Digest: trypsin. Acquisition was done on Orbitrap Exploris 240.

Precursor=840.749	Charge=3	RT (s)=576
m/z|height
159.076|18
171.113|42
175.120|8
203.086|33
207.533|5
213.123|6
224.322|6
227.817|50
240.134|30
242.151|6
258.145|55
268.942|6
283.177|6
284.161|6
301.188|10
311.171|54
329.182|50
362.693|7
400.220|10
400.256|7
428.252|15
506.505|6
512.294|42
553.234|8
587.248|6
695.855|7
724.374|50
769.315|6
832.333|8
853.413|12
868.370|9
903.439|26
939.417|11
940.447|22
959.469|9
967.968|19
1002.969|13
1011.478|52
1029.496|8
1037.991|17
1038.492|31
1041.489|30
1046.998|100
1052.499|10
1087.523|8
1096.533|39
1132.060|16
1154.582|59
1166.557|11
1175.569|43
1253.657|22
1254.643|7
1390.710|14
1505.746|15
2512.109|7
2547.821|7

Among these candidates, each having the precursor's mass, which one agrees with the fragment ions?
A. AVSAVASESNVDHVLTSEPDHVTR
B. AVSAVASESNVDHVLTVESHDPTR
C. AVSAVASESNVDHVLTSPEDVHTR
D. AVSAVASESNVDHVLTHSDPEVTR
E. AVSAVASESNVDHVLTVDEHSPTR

Selected: A, AVSAVASESNVDHVLTSEPDHVTR.

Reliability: almost certain, 99%
Fragment matches: [(1046.998, "y19^2+"), (1154.582, "y10"), (258.145, "b3"), (311.171, "b4-H2O"), (1011.478, "y18^2+"), (724.374, "y6"), (329.182, "b4"), (1175.569, "y22^2+"), (512.294, "y4"), (171.113, "b2"), (1096.533, "y20^2+"), (1038.492, "y19-NH3^2+"), (240.134, "b3-H2O"), (1041.489, "y9"), (903.439, "y16^2+"), (940.447, "y8"), (1253.657, "y11"), (967.968, "y17^2+"), (159.076, "SA internal"), (1037.991, "y19-H2O^2+"), (1132.060, "y21^2+"), (428.252, "b5"), (1505.746, "y13"), (1390.710, "y12"), (1002.969, "y18-NH3^2+"), (853.413, "y7"), (1166.557, "y22-H2O^2+"), (301.188, "a4"), (175.120, "y1"), (1087.523, "y20-H2O^2+"), (362.693, "y6^2+"), (400.256, "a5"), (695.855, "y12^2+"), (242.151, "AVA internal")]